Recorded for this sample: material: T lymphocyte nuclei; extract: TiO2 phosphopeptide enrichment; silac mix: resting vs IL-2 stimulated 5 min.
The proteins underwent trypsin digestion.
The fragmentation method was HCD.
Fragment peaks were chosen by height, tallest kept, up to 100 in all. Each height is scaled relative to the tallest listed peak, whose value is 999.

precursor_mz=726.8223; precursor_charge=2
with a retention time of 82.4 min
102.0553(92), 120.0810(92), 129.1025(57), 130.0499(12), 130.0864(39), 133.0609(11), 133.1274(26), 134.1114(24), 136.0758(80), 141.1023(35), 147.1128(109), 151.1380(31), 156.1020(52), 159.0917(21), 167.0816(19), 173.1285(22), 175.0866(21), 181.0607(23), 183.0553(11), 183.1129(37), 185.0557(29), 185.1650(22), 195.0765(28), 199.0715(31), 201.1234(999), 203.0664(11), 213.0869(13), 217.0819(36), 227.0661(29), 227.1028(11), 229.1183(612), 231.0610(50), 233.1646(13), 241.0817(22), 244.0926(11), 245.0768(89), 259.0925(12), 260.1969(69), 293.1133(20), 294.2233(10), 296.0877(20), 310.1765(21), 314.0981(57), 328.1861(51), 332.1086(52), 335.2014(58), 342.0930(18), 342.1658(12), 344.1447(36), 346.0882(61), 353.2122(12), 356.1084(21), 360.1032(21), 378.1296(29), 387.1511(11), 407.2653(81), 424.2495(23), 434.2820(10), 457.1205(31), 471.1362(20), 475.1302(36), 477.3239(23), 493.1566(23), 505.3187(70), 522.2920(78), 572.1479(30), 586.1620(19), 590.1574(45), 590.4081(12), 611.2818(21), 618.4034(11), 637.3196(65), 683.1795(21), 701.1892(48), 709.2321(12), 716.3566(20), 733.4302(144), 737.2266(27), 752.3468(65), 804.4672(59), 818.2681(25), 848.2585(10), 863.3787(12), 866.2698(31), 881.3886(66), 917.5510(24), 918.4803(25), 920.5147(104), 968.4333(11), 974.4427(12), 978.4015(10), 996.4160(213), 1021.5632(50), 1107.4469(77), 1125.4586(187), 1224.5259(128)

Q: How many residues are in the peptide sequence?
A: Number of residues: 12.

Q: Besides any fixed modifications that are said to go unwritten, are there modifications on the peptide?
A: No modifications to list.

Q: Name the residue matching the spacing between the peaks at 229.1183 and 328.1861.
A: It works out to 99.0678, which fits valine (V) (residue mass 99.0684).

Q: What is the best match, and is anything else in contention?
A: DIVEDEDDDFLK - 99%

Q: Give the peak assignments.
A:
147.1128	y1
260.1969	y2
407.2653	y3
522.2920	y4
637.3196	y5
752.3468	y6
881.3886	y7
996.4160	y8
1125.4586	y9
1224.5259	y10
229.1183	b2
328.1861	b3
129.1025	y1-H2O
130.0864	y1-NH3
863.3787	y7-H2O
978.4015	y8-H2O
1107.4469	y9-H2O
310.1765	b3-H2O
201.1234	a2
203.0664	internal DD-CO
217.0819	internal ED-CO
227.0661	internal ED-H2O
231.0610	internal DD
245.0768	internal ED
342.0930	internal DED-H2O
344.1447	internal VED
346.0882	internal DDD
360.1032	internal DED
378.1296	internal DDF
475.1302	internal DEDD
493.1566	internal DDDF
102.0553	immonium E
120.0810	immonium F

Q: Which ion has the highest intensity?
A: It is a2 at m/z 201.1234: the first 2 residues (DI), charge 1+, minus CO.

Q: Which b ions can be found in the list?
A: b2 and b3.

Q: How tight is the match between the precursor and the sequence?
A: From the calculated m/z, 726.8225, an error of -0.2 ppm follows.

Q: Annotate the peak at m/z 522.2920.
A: The ion observed at m/z 522.2920 is y4. It represents the last 4 residues (DFLK), charge 1+.